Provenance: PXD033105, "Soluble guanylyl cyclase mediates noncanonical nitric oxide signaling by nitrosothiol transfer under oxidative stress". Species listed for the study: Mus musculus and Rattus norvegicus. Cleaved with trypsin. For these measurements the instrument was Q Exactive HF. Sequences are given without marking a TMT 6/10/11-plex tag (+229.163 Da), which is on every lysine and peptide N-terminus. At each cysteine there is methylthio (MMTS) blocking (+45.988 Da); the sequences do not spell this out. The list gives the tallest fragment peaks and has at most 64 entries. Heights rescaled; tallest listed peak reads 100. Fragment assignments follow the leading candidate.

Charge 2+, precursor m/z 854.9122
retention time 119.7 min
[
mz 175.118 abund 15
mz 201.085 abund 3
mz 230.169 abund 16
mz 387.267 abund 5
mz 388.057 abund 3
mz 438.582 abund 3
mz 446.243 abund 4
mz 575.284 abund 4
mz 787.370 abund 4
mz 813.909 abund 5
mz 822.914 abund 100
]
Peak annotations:
- 175.118: y1
- 387.267: y3
- 446.243: b2
- 575.284: b3
- 787.370: b5-CH4SO
- 822.914: parent-CH4SO²⁺
- 230.169: cleaved tag
Possible peptides:
- SEEEM[+15.9949]AAEAEVLR [90%]
Modifications: oxidation on M5 | Chemical formula: C67[13C]4H118N17[15N]O28S | Bond coverage: 4 of 12 | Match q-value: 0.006 | Source protein: Bis(5'-adenosyl)-triphosphatase (Fhit, Q9JIX3) | Protein positions: 133-145